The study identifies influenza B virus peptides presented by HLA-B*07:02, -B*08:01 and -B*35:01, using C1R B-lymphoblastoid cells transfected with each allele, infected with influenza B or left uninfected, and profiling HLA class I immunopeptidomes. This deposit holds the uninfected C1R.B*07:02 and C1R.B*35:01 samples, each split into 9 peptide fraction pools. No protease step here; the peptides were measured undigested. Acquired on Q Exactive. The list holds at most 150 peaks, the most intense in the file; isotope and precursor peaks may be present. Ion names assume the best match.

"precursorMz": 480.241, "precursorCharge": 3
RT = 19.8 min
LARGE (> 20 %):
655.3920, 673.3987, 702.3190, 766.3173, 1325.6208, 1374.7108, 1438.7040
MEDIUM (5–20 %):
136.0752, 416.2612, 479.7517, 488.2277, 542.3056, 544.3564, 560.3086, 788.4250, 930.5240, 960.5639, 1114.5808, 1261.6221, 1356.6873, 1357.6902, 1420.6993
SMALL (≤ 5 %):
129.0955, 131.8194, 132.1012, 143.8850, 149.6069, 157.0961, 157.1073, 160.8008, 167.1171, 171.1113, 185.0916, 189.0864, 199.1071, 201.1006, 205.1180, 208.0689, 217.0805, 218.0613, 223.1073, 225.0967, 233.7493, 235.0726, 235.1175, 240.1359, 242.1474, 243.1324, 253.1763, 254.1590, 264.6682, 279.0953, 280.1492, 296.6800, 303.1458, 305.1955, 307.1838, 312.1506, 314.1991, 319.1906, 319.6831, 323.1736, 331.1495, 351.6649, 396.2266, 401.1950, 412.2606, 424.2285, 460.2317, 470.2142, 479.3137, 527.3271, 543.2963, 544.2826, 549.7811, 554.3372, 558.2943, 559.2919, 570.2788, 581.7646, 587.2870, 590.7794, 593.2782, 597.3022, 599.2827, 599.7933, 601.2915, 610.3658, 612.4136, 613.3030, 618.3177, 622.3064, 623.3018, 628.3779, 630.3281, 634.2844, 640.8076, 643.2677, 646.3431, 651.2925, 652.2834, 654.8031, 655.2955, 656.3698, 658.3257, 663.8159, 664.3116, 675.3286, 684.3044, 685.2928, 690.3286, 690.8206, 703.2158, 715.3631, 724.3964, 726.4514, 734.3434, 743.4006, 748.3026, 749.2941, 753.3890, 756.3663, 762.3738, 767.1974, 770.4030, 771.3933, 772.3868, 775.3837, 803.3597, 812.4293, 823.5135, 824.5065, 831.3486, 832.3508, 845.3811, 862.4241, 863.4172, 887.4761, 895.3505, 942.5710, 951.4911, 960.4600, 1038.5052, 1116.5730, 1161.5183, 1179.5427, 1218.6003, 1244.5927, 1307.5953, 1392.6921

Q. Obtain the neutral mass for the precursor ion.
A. Take the m/z, subtract 1.00728, multiply what remains by 3, and you get 1437.701 Da.

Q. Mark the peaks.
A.
y_1: 132.1012
imm Y: 136.0752
b_3(2+): 201.1006
y_2-H2O: 242.1474
y_2-NH3: 243.1324
b_2: 254.1590
b_3: 401.1950
y_3: 416.2612
b_4-CH4SO: 424.2285
a_4: 460.2317
b_4-H2O: 470.2142
b_4: 488.2277
y_4-NH3: 527.3271
internal-EKRQ: 542.3056
y_4: 544.3564
b_9-NH3(2+): 581.7646
y_9(2+): 593.2782
b_5: 651.2925
y_5-H2O: 655.3920
y_5-NH3: 656.3698
y_5: 673.3987
b_6-CH4SO: 702.3190
b_6-H2O: 748.3026
b_6-NH3: 749.2941
b_6: 766.3173
y_6-H2O: 770.4030
y_6-NH3: 771.3933
y_6: 788.4250
b_7: 895.3505
y_7: 951.4911
y_8: 1038.5052
b_9: 1179.5427
y_10-CH4SO: 1218.6003
b_10: 1307.5953
parent: 1438.7040

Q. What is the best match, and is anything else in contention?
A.
#1 RPM(+15.99)SYDEKRQL: 99%

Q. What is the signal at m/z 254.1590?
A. m/z 254.1590 is due to b_2, that is, the first 2 residues (RP), charge 1+.

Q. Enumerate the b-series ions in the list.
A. b2, b3, b4, b5, b6, b7, b9 and b10.